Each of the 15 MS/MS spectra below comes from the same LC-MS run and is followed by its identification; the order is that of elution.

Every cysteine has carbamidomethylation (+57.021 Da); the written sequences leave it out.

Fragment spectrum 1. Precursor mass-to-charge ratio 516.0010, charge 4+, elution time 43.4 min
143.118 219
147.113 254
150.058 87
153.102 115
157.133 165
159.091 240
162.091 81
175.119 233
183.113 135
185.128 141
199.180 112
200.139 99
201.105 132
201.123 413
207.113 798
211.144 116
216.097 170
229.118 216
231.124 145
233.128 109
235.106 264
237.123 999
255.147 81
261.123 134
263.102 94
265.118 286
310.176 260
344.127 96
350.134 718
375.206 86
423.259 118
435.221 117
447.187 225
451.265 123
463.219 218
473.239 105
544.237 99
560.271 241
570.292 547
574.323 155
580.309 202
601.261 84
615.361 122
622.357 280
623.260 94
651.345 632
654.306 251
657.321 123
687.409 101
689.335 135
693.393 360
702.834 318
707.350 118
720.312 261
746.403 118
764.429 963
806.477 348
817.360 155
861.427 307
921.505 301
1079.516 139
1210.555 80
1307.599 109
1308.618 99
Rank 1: SFDIPPPPMDEKHPYYK
Confidence: 99%
Modified residues: none
Theoretical neutral mass: 2059.9713 Da
Bonds covered: 13 of 16
Neutral mass: 2059.975 Da
Labelled peaks: 147.113 (y1), 207.113 (a2), 235.106 (b2), 237.123 (y3^2), 310.176 (y2), 344.127 (internal PMD), 350.134 (b3), 435.221 (a4), 463.219 (b4), 473.239 (y3), 560.271 (b5), 570.292 (y4), 601.261 (internal PMDEK), 654.306 (y10^2), 657.321 (b6), 702.834 (y11^2), 707.350 (y5), 1079.516 (y8), 1210.555 (y9), 1307.599 (y10)

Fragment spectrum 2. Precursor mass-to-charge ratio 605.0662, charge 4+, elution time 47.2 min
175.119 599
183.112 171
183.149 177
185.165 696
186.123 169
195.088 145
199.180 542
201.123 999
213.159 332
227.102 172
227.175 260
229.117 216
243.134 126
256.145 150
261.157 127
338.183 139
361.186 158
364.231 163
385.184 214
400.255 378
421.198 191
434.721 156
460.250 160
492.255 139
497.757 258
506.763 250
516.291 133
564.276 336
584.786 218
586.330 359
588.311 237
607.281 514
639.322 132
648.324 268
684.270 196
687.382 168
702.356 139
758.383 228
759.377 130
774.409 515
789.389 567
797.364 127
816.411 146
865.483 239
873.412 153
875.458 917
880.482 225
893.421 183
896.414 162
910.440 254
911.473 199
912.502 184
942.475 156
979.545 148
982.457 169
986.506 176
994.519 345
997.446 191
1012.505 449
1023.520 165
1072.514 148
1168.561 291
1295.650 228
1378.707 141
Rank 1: LLHGMKDDIVPWHTSVQVADR
Confidence: 99%
Modified residues: none
Theoretical neutral mass: 2416.2321 Da
Bonds covered: 13 of 20
Neutral mass: 2416.236 Da
Labelled peaks: 175.119 (y1), 199.180 (a2), 227.175 (b2), 338.183 (y9^3), 361.186 (y3), 364.231 (b3), 421.198 (internal PWH), 460.250 (y4), 497.757 (y9-H2O^2), 506.763 (y9^2), 588.311 (y5), 639.322 (y11-H2O^2), 648.324 (y11^2), 687.382 (y6), 774.409 (y7), 875.458 (y8), 893.421 (b8-NH3), 910.440 (b8), 994.519 (y9-H2O), 1012.505 (y9), 1023.520 (b9), 1295.650 (y11)

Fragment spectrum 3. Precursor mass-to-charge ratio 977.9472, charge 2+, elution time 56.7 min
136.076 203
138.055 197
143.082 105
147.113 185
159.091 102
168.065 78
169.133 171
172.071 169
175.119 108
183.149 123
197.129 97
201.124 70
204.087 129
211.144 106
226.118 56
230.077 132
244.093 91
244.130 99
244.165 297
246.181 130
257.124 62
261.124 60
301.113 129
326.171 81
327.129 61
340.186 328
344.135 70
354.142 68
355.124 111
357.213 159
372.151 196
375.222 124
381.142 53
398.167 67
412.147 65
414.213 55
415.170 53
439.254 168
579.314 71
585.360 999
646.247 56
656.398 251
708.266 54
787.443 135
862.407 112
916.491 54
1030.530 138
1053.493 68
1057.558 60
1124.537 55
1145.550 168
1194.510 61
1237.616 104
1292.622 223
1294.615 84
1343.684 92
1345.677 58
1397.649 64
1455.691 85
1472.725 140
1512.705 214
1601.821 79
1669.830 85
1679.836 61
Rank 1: AANDAGYFDNEMAPIEVK
Confidence: 99%
Modified residues: none
Theoretical neutral mass: 1953.8778 Da
Bonds covered: 14 of 17
Neutral mass: 1953.880 Da
Labelled peaks: 136.076 (immonium Y), 143.082 (b2), 147.113 (y1), 183.149 (internal PI-CO), 211.144 (internal PI), 230.077 (internal ND), 244.093 (internal NE), 246.181 (y2), 257.124 (b3), 301.113 (internal AND), 340.186 (internal PIE), 354.142 (b4-H2O), 355.124 (b4-NH3), 357.213 (y3-H2O), 372.151 (b4), 375.222 (y3), 439.254 (internal PIEV), 585.360 (y5), 646.247 (b7-NH3), 656.398 (y6), 787.443 (y7), 1030.530 (y9), 1145.550 (y10), 1292.622 (y11), 1455.691 (y12), 1512.705 (y13)
Probably mixed in: GNIPVEGQTTYTISFTPK (2+), giving 172.071 (b2), 244.165 (y2), 579.314 (y5), 1057.558 (y9), 1343.684 (y12), 1472.725 (y13)

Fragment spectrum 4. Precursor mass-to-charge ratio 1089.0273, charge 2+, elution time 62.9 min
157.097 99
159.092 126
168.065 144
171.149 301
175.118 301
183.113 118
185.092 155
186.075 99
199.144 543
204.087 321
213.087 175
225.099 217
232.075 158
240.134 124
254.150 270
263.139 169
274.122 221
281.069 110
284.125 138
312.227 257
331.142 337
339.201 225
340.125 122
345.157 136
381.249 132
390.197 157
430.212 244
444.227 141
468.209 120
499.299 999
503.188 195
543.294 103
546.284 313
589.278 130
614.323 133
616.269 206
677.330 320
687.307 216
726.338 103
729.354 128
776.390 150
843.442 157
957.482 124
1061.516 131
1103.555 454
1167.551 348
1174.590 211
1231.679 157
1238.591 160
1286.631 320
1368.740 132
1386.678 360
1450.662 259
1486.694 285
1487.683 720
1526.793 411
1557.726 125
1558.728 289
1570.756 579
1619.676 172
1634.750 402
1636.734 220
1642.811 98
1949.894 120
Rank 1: VVICAPSPDAPM[Oxidation]FVMGVNEK
Confidence: 99%
Modified residues: oxidation on M12
Theoretical neutral mass: 2176.0367 Da
Bonds covered: 10 of 19
Neutral mass: 2176.040 Da
Labelled peaks: 171.149 (a2), 199.144 (b2), 284.125 (internal PDA), 312.227 (b3), 345.157 (internal ICA), 390.197 (y3), 444.227 (internal VICA), 468.209 (internal PSPDA), 543.294 (b5), 546.284 (y5), 677.330 (y6), 776.390 (y7), 1103.555 (y10-CH4SO), 1167.551 (y10), 1174.590 (y11-CH4SO), 1238.591 (y11), 1450.662 (y13), 1570.756 (y15-CH4SO), 1634.750 (y15)

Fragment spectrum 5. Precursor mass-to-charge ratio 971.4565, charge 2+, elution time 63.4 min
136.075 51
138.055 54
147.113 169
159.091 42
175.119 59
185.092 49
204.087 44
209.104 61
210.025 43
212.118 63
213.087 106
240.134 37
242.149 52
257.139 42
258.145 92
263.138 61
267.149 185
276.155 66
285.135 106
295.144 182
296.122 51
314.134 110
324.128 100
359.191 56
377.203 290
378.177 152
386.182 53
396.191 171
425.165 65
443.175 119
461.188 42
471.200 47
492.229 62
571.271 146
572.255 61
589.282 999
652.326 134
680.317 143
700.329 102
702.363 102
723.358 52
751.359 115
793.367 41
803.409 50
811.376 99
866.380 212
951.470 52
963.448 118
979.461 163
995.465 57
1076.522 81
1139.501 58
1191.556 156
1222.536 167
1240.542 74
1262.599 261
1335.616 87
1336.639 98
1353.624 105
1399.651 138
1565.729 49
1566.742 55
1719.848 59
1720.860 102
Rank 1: FFTFHADICTLPDTEK
Confidence: 99%
Modified residues: only the fixed ones
Theoretical neutral mass: 1940.8979 Da
Bonds covered: 14 of 15
Neutral mass: 1940.898 Da
Labelled peaks: 147.113 (y1), 185.092 (internal PD-CO), 209.104 (internal HA), 213.087 (internal PD), 257.139 (internal FH-CO), 258.145 (y2-H2O), 267.149 (a2), 276.155 (y2), 285.135 (internal FH), 295.144 (b2), 296.122 (internal PDT-H2O), 314.134 (internal PDT), 324.128 (internal HAD), 359.191 (y3-H2O), 377.203 (y3), 378.177 (b3-H2O), 386.182 (internal TFH), 396.191 (b3), 443.175 (internal PDTE), 471.200 (internal FHAD), 492.229 (y4), 571.271 (y5-H2O), 572.255 (y5-NH3), 589.282 (y5), 652.326 (a5), 680.317 (b5), 700.329 (y12^2), 702.363 (y6), 723.358 (a6), 751.359 (b6), 803.409 (y7), 866.380 (b7), 951.470 (a8), 963.448 (y8), 979.461 (b8), 1076.522 (y9), 1139.501 (b9), 1191.556 (y10), 1222.536 (b10-H2O), 1240.542 (b10), 1262.599 (y11), 1335.616 (b11-H2O), 1353.624 (b11), 1399.651 (y12), 1565.729 (b13), 1566.742 (b13+i)

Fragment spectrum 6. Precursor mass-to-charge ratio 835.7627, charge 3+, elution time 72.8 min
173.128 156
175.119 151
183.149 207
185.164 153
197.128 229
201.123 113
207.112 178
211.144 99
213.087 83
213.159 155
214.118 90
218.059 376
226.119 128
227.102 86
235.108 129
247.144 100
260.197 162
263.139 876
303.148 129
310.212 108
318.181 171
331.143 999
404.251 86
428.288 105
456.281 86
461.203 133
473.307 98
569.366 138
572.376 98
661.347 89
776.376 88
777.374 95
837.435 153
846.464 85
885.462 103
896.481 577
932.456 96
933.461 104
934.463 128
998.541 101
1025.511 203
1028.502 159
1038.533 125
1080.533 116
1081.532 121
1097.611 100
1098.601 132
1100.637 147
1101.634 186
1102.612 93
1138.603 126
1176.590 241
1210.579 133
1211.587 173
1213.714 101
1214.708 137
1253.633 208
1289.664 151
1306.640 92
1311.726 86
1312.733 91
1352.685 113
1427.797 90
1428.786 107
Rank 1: CGLVPVLAENYLSQDGKEQLGSK
Confidence: 90%
Modified residues: only the fixed ones
Theoretical neutral mass: 2504.2581 Da
Bonds covered: 8 of 22
Neutral mass: 2504.266 Da
Labelled peaks: 218.059 (b2), 303.148 (a3), 310.212 (internal LVP), 331.143 (b3), 404.251 (y4), 661.347 (y6), 846.464 (y8), 1038.533 (y19^2), 1176.590 (y11), 1289.664 (y12)
Probably mixed in: KLDVLSNDLVVNVLK (2+), giving 260.197 (y2), 456.281 (b4), 473.307 (y4), 569.366 (b5), 572.376 (y5), 885.462 (b8), 1097.611 (b10), 1213.714 (y11)

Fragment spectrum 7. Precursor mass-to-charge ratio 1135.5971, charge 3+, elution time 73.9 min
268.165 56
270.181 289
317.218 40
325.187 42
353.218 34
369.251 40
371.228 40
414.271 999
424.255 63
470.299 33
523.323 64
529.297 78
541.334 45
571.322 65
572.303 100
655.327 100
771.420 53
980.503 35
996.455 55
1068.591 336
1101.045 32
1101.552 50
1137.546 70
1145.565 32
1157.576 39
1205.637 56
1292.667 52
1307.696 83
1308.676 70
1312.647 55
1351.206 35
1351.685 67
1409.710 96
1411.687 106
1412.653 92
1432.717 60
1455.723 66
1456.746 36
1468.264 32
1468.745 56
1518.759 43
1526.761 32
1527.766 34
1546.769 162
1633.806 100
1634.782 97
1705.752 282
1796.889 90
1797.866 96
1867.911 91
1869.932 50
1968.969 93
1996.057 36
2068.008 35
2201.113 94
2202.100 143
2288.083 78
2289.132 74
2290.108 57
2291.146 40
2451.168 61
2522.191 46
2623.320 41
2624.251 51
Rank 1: GIVVTAYSPLGSPDRPWAKPEDPSILEDPGIK
Confidence: 90%
Modified residues: none
Theoretical neutral mass: 3403.7664 Da
Bonds covered: 13 of 31
Neutral mass: 3403.769 Da
Labelled peaks: 268.165 (internal PLG), 270.181 (b3), 317.218 (y3), 369.251 (b4), 371.228 (internal VVTA), 414.271 (y4), 470.299 (b5), 523.323 (b6-H2O), 529.297 (y5), 541.334 (b6), 655.327 (internal PSILED), 771.420 (y7), 1068.591 (y10), 1307.696 (y24^2), 1308.676 (b25-H2O^2), 1312.647 (y12), 1351.206 (y25^2), 1409.710 (y13), 1432.717 (y26^2), 1468.264 (y27^2), 1518.759 (y28^2), 1996.057 (b19)

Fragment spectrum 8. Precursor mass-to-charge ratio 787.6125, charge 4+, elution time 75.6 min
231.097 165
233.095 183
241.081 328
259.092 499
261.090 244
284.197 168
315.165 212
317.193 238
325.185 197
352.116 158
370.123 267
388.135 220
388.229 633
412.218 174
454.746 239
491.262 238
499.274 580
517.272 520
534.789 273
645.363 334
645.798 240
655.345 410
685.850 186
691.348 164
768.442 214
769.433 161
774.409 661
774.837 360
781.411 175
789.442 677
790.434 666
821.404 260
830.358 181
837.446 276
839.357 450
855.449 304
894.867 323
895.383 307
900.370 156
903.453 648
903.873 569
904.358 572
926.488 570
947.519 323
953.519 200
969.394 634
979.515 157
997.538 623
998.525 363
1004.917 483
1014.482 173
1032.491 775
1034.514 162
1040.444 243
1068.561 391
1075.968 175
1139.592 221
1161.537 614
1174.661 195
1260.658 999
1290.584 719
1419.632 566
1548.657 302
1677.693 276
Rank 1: KDPLNSLSAAAAAMEEEEEEEEEKEAAAR
Confidence: 99%
Modified residues: none
Theoretical neutral mass: 3146.4197 Da
Bonds covered: 20 of 28
Neutral mass: 3146.421 Da
Labelled peaks: 231.097 (internal EE-CO), 233.095 (internal ME-CO), 241.081 (internal EE-H2O), 259.092 (internal EE), 261.090 (internal ME), 315.165 (internal LNS), 317.193 (y3), 325.185 (internal PLN), 370.123 (internal EEE-H2O), 388.135 (internal EEE), 388.229 (y4), 412.218 (internal PLNS), 454.746 (b9-H2O^2), 499.274 (b10^2), 517.272 (y5), 534.789 (b11^2), 645.363 (y6), 645.798 (y11^2), 655.345 (b6), 774.409 (y7), 774.837 (y13^2), 830.358 (y14-H2O^2), 837.446 (b8-H2O), 839.357 (y14^2), 855.449 (b8), 894.867 (y15-H2O^2), 895.383 (y15-NH3^2), 903.453 (y8), 903.873 (y15^2), 926.488 (b9), 969.394 (y16^2), 979.515 (b10-H2O), 997.538 (b10), 1004.917 (y17^2), 1014.482 (y9-H2O), 1032.491 (y9), 1040.444 (y18^2), 1068.561 (b11), 1075.968 (y19^2), 1139.592 (b12), 1161.537 (y10), 1290.584 (y11), 1419.632 (y12), 1548.657 (y13), 1677.693 (y14)

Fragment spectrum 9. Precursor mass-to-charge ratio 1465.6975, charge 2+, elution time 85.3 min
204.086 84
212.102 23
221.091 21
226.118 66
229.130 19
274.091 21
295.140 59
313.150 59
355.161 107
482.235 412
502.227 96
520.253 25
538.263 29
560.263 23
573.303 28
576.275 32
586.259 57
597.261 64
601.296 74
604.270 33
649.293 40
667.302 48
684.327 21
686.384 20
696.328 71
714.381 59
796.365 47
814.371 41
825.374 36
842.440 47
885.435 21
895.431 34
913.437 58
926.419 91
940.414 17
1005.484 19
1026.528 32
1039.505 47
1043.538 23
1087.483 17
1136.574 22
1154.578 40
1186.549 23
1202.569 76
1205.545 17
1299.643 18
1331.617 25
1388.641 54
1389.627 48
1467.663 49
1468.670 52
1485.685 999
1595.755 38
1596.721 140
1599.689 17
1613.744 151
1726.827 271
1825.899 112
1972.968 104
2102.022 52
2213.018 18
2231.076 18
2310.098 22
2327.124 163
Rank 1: YGAPGGTPQEFVLQPGEYITEVDGSYR
Confidence: 99%
Modified residues: none
Theoretical neutral mass: 2929.3770 Da
Bonds covered: 17 of 26
Neutral mass: 2929.380 Da
Labelled peaks: 212.102 (internal PGG), 221.091 (b2), 226.118 (internal PQ), 313.150 (internal PGGT), 355.161 (internal PQE), 482.235 (y4), 502.227 (internal PQEF), 538.263 (internal PGGTPQ), 576.275 (a7), 586.259 (b7-H2O), 597.261 (y5), 601.296 (internal PQEFV), 604.270 (b7), 696.328 (y6), 714.381 (internal PQEFVL), 825.374 (y7), 926.419 (y8), 940.414 (b10-H2O), 1039.505 (y9), 1087.483 (b11-H2O), 1186.549 (b12-H2O), 1202.569 (y10), 1299.643 (b13-H2O), 1331.617 (y11), 1388.641 (y12), 1467.663 (y13-H2O), 1468.670 (y13-NH3), 1485.685 (y13), 1596.721 (y14-NH3), 1613.744 (y14), 1726.827 (y15), 1825.899 (y16), 1972.968 (y17), 2102.022 (y18), 2213.018 (y19-NH3), 2310.098 (y20-NH3), 2327.124 (y20)

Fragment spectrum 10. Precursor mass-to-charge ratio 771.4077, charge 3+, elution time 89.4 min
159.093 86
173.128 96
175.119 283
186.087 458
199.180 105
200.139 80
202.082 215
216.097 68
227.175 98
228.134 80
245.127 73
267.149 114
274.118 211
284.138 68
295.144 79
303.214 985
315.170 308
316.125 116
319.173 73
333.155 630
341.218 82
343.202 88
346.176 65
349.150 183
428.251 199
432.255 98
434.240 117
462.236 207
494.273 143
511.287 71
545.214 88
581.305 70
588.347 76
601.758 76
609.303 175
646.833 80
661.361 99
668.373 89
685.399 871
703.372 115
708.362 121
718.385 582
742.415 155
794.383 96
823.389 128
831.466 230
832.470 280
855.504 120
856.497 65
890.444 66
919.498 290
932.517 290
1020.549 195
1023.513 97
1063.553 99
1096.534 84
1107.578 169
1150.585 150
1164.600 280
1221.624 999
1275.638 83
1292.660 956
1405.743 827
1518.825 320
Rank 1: NAFFSNIILAGGSTSFPGLDKR
Confidence: 99%
Modified residues: none
Theoretical neutral mass: 2311.1961 Da
Bonds covered: 15 of 21
Neutral mass: 2311.201 Da
Labelled peaks: 175.119 (y1), 186.087 (b2), 199.180 (internal II-CO), 200.139 (internal NI-CO), 202.082 (internal SN), 227.175 (internal II), 228.134 (internal NI), 245.127 (internal FP), 267.149 (internal FF-CO), 295.144 (internal FF), 303.214 (y2), 316.125 (b3-NH3), 333.155 (b3), 341.218 (internal NII), 343.202 (y6^2), 349.150 (internal FSN), 428.251 (internal SNII), 462.236 (internal FSNI), 511.287 (internal PGLDK), 588.347 (y5), 646.833 (y13^2), 668.373 (y6-NH3), 685.399 (y6), 703.372 (y14^2), 794.383 (b7), 832.470 (y7), 890.444 (b8-NH3), 919.498 (y8), 1020.549 (b9), 1107.578 (y10), 1164.600 (y11), 1221.624 (y12), 1275.638 (b13-NH3), 1292.660 (b13), 1405.743 (y14), 1518.825 (y15)

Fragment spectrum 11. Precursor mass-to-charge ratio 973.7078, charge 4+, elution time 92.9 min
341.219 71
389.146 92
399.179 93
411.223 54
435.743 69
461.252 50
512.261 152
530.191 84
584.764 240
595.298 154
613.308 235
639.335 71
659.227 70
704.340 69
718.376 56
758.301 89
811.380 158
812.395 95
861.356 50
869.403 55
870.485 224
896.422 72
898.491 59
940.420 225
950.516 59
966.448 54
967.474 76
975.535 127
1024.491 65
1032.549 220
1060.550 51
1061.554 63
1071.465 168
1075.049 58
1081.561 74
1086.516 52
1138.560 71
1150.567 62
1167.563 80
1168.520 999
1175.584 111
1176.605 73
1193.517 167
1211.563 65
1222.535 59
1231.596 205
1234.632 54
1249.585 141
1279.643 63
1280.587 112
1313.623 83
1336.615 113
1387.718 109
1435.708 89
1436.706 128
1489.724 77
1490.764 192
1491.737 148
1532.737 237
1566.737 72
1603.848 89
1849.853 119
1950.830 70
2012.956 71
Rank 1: GHGFITPADGGPDIFLHISDVEGEYVPMEGDEVTYK
Confidence: 90%
Modified residues: none
Theoretical neutral mass: 3890.7985 Da
Bonds covered: 14 of 35
Neutral mass: 3890.802 Da
Labelled peaks: 399.179 (b4), 411.223 (y3), 512.261 (b5), 530.191 (internal PMEGD), 584.764 (y10^2), 595.298 (b6-H2O), 613.308 (b6), 639.335 (y5), 811.380 (y7), 896.422 (b9), 940.420 (y8), 1024.491 (b20^2), 1071.465 (y9), 1138.560 (b22^2), 1168.520 (y10), 1222.535 (b13), 1231.596 (b24^2), 1249.585 (y11-H2O)

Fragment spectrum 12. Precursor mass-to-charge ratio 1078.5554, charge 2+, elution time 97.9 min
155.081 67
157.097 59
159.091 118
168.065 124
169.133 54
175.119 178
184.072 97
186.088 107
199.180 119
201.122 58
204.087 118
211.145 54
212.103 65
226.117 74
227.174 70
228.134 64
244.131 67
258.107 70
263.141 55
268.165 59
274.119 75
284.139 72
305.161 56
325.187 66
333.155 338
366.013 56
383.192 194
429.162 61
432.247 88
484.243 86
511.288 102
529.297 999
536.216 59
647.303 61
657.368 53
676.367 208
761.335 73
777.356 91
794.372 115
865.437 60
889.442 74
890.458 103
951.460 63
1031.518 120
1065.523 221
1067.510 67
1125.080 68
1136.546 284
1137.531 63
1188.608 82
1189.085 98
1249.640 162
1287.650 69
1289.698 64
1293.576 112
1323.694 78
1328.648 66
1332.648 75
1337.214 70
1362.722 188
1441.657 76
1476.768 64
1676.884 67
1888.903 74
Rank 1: NAFFSNIILAGGSTSFPGLDK
Confidence: 99%
Modified residues: none
Theoretical neutral mass: 2155.0950 Da
Bonds covered: 10 of 20
Neutral mass: 2155.096 Da
Labelled peaks: 155.081 (internal PG), 186.088 (b2), 199.180 (internal II-CO), 227.174 (internal II), 228.134 (internal NI), 244.131 (y2-H2O), 268.165 (internal PGL), 305.161 (a3), 333.155 (b3), 383.192 (internal PGLD), 432.247 (y4), 511.288 (y5-H2O), 529.297 (y5), 676.367 (y6), 777.356 (b7-NH3), 794.372 (b7), 889.442 (b8-H2O), 1065.523 (y11), 1136.546 (y12), 1188.608 (b12-NH3), 1249.640 (y13), 1362.722 (y14), 1676.884 (y17)

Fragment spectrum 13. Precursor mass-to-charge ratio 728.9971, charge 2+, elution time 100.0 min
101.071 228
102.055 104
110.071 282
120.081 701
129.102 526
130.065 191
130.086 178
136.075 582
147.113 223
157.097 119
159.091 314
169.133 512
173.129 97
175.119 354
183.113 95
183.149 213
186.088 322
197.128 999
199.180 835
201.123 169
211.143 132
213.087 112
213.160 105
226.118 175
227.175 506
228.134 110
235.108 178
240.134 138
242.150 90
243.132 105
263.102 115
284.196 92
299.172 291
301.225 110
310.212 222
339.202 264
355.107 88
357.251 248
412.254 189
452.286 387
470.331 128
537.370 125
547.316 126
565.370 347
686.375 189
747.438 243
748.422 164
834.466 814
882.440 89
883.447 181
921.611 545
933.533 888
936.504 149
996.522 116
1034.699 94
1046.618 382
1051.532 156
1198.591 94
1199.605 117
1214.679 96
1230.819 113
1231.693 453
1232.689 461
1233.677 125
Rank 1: ILPVIPQLIIPIK
Confidence: 99%
Modified residues: none
Theoretical neutral mass: 1455.9793 Da
Bonds covered: 6 of 12
Neutral mass: 1455.980 Da
Labelled peaks: 101.071 (immonium Q), 129.102 (y1-H2O), 130.086 (y1-NH3), 147.113 (y1), 199.180 (a2), 227.175 (b2), 357.251 (y3), 470.331 (y4), 921.611 (y8), 1034.699 (y9), 1230.819 (y11)
Probably mixed in: LIGQIVSSITASLR (2+), giving 175.119 (y1), 284.196 (b3), 412.254 (b4), 547.316 (y5), 747.438 (y7), 834.466 (y8), 933.533 (y9), 1046.618 (y10), 1231.693 (y12)

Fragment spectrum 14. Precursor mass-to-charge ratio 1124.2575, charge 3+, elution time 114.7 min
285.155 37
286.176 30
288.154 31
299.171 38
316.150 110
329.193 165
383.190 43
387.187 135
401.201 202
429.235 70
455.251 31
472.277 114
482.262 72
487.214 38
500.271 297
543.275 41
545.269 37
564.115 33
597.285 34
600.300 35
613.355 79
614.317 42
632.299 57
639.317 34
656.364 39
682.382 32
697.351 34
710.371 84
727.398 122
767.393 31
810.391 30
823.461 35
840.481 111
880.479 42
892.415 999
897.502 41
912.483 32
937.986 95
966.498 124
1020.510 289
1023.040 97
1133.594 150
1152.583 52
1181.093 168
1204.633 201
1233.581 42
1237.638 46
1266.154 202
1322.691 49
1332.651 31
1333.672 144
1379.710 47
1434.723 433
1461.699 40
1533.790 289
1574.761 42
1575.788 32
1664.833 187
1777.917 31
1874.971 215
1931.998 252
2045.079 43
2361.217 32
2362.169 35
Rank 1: AITDVINIGIGGSDLGPLMVTEALKPYSSEGPR
Confidence: 99%
Modified residues: none
Theoretical neutral mass: 3369.7490 Da
Bonds covered: 24 of 32
Neutral mass: 3369.751 Da
Labelled peaks: 285.155 (internal NIG), 286.176 (b3), 316.150 (internal TDV), 329.193 (y3), 383.190 (b4-H2O), 401.201 (b4), 429.235 (internal ITDV), 472.277 (a5), 482.262 (b5-H2O), 500.271 (b5), 545.269 (y5), 613.355 (b6), 632.299 (y6), 710.371 (b7-NH3), 727.398 (b7), 767.393 (y14^2), 823.461 (b8-NH3), 840.481 (b8), 880.479 (b9-NH3), 892.415 (y8), 897.502 (b9), 937.986 (y17^2), 966.498 (y18^2), 1020.510 (y9), 1023.040 (y19^2), 1133.594 (y10), 1152.583 (y22^2), 1181.093 (y23^2), 1204.633 (y11), 1237.638 (y24^2), 1266.154 (y25^2), 1322.691 (y26^2), 1333.672 (y12), 1379.710 (y27^2), 1434.723 (y13), 1533.790 (y14), 1664.833 (y15), 1777.917 (y16), 1874.971 (y17), 1931.998 (y18), 2045.079 (y19)

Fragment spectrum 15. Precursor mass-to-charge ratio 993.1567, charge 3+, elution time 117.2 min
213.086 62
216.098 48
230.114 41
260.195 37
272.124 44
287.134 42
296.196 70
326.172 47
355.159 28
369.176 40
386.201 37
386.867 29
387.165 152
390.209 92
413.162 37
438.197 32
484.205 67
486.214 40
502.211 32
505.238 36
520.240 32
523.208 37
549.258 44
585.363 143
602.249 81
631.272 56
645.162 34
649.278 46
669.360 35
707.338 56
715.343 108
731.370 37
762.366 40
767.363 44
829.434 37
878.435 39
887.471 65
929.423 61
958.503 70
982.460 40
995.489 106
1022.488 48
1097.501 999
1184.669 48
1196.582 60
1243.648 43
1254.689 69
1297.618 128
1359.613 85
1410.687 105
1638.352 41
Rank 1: ETAEAFLGYTVTNAVITVPAYFNDSQR
Confidence: 90%
Modified residues: none
Theoretical neutral mass: 2976.4505 Da
Bonds covered: 11 of 26
Neutral mass: 2976.448 Da
Labelled peaks: 213.086 (b2-H2O), 216.098 (internal TN), 272.124 (internal AEA), 287.134 (internal TNA), 386.201 (internal VTNA), 390.209 (y3), 413.162 (b4-H2O), 484.205 (b5-H2O), 502.211 (b5), 505.238 (y4), 549.258 (y9^2), 602.249 (y5-NH3), 631.272 (b6-H2O), 649.278 (b6), 762.366 (b7), 929.423 (y7), 982.460 (b9), 1097.501 (y9), 1196.582 (y10), 1297.618 (y11), 1410.687 (y12)

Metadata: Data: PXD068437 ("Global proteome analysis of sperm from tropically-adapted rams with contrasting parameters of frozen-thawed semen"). Source organism: Ovis aries. Recorded for this sample: strain: hair sheep. Protease used: trypsin. Data were collected on Q Exactive Plus.